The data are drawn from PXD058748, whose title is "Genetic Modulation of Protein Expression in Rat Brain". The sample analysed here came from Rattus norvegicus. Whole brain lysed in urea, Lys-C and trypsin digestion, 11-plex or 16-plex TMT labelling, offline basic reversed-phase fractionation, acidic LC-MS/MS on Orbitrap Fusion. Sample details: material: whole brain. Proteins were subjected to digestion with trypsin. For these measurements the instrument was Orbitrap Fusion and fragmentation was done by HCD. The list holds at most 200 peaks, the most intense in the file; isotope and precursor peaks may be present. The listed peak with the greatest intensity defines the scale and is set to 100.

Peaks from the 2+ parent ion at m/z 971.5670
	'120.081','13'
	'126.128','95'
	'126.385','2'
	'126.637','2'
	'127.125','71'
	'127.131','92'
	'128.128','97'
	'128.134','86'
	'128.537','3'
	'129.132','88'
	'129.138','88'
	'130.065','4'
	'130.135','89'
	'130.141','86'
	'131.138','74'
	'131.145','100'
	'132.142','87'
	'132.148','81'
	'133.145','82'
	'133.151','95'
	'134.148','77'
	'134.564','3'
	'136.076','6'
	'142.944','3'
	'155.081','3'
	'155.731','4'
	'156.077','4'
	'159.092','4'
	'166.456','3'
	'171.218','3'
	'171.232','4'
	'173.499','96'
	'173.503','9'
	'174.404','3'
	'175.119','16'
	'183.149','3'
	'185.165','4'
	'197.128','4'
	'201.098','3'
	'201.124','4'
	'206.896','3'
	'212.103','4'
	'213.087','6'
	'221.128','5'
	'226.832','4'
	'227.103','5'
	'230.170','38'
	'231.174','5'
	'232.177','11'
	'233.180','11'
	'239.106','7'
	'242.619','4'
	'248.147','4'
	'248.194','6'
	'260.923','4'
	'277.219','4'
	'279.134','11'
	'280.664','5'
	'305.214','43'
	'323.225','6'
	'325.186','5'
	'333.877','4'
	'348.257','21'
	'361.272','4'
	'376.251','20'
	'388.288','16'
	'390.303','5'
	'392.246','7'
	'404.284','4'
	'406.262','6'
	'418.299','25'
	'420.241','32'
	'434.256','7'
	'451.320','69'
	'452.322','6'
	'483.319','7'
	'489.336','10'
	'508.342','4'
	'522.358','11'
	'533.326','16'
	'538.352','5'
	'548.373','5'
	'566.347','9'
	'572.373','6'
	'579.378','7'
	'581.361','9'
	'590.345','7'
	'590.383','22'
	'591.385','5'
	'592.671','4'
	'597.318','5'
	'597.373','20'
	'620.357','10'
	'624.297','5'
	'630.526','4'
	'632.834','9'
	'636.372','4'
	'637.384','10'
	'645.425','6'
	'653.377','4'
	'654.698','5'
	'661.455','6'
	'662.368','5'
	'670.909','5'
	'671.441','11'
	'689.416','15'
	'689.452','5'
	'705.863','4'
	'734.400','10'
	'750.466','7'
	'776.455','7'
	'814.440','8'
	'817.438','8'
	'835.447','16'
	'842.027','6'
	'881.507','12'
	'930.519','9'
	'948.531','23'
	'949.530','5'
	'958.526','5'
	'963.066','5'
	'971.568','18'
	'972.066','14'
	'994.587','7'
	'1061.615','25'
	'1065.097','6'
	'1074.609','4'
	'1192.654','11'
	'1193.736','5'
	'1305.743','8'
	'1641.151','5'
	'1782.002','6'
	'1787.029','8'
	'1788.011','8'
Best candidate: [+304.2071]-DISNTLIMLADK[+304.2071]
Estimated confidence: good
Formula: C73[13C]14H150N16[15N]4O26S; Calculated monoisotopic mass: 1941.1102 Da; Mass error: +4.8 ppm; Bond coverage: 11 of 11; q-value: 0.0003; Measured neutral mass: 1941.119 Da; Stretches of unproven order: none
Fragment annotation:
451.320	y_1
566.347	y_2
637.384	y_3
750.466	y_4
881.507	y_5
994.587	y_6
420.241	b_1
533.326	b_2
620.357	b_3
734.400	b_4
835.447	b_5
948.531	b_6
1061.615	b_7
1192.654	b_8
1305.743	b_9
653.377	y_9-NH3 2+
817.438	b_5-H2O
930.519	b_6-H2O
392.246	a_1
971.568	p 2+
305.214	tag ion
126.128	reporter ion
127.125	reporter ion
127.131	reporter ion
128.128	reporter ion
128.134	reporter ion
129.132	reporter ion
129.138	reporter ion
130.135	reporter ion
130.141	reporter ion
131.138	reporter ion
131.145	reporter ion
132.142	reporter ion
132.148	reporter ion
133.145	reporter ion
133.151	reporter ion
134.148	reporter ion
452.322	y_1 M+1
949.530	b_6 M+1
972.066	p 2+ M+1